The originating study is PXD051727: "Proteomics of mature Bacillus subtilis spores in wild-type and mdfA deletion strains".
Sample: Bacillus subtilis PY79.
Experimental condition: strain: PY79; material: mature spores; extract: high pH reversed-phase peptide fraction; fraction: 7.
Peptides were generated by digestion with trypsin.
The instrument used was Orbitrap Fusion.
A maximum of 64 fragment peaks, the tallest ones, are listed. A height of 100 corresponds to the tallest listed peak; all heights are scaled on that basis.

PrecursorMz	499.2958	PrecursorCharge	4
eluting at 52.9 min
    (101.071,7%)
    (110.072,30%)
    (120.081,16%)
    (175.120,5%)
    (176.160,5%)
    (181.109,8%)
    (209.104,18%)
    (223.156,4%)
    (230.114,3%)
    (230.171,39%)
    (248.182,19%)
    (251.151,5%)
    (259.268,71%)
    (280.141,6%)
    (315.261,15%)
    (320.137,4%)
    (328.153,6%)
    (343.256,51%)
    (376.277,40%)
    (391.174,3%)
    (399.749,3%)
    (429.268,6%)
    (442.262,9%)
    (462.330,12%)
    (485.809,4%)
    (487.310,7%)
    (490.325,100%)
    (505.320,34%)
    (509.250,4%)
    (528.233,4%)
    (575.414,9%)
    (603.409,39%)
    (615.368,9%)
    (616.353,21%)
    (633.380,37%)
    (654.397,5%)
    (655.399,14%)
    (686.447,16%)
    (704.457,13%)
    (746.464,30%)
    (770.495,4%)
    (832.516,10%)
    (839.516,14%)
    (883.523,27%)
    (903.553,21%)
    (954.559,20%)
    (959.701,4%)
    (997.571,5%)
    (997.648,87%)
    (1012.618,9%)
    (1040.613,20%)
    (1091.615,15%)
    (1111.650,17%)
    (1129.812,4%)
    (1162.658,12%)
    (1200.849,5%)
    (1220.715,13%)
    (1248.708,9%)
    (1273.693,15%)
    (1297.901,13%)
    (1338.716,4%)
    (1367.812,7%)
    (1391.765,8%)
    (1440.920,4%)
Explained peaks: {"101.071": "Q immonium", "110.072": "H immonium", "120.081": "F immonium", "181.109": "AH-CO internal", "209.104": "AH internal", "223.156": "HL-CO internal", "230.114": "TQ internal", "230.171": "intact tag", "251.151": "HL internal", "280.141": "AHA internal", "315.261": "a1", "343.256": "b1", "376.277": "y1", "442.262": "y5++", "462.330": "a2", "487.310": "y2-H2O", "490.325": "b2", "505.320": "y2", "575.414": "a3", "603.409": "b3", "615.368": "y3-H2O", "616.353": "y3-NH3", "633.380": "y3", "686.447": "b4-H2O", "704.457": "b4", "746.464": "y4", "832.516": "b5", "883.523": "y5", "903.553": "b6", "954.559": "y6", "1012.618": "a7", "1040.613": "b7", "1091.615": "y7", "1111.650": "b8", "1162.658": "y8", "1220.715": "a9", "1248.708": "b9", "1273.693": "y9-NH3", "1391.765": "y10"}
Shortlist:
#1 (+229.16)-LFITQAHAHLQEK(+229.16), secure, 99%
Formula: C86[13C]8H150N22[15N]2O23 | Monoisotopic mass: 1993.1515 Da | Mass error: +1.3 ppm | Matched intensity: 72% | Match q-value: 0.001 | Protein's organism: Bacillus subtilis | Observed mass: 1993.154 Da | Residues the ladder does not order: none